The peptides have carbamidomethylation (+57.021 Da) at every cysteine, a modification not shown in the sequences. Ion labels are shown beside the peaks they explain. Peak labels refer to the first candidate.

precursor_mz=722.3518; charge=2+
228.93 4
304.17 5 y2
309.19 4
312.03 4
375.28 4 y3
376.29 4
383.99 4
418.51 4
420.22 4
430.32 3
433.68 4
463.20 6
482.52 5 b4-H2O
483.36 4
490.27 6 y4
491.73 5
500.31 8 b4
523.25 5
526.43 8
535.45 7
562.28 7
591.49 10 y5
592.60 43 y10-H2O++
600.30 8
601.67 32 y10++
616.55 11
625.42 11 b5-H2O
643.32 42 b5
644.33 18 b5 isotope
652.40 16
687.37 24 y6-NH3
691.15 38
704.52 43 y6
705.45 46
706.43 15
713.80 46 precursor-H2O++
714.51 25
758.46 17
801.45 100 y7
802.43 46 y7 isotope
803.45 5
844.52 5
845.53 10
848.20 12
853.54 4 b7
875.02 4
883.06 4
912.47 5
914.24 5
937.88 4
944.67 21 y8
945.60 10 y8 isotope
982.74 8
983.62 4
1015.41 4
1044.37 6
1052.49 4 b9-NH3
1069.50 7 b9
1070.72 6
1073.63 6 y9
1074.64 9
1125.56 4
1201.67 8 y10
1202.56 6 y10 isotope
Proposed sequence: LEQEE[+14.0157]PLTDAER
Reliability: probable, 90%
Modified residues: methylation on E5; Calculated monoisotopic mass: 1442.6889 Da; Error: +0.1 ppm; Matched intensity: 59%; Source protein: Tight junction-associated protein 1 (TJAP1, Q5JTD0); Position in protein: 30-41; Species: Homo sapiens; Measured neutral mass: 1442.689 Da

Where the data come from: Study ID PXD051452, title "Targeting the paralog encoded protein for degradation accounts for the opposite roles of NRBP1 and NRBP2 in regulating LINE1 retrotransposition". The biological source of the sample is Homo sapiens. Conditions of this sample: strain: MCF-7; material: cells; extract: immunoprecipitate, in-gel trypsin digest. Digestion enzyme: trypsin. Fragment masses are of low resolution, good to about 0.5 m/z.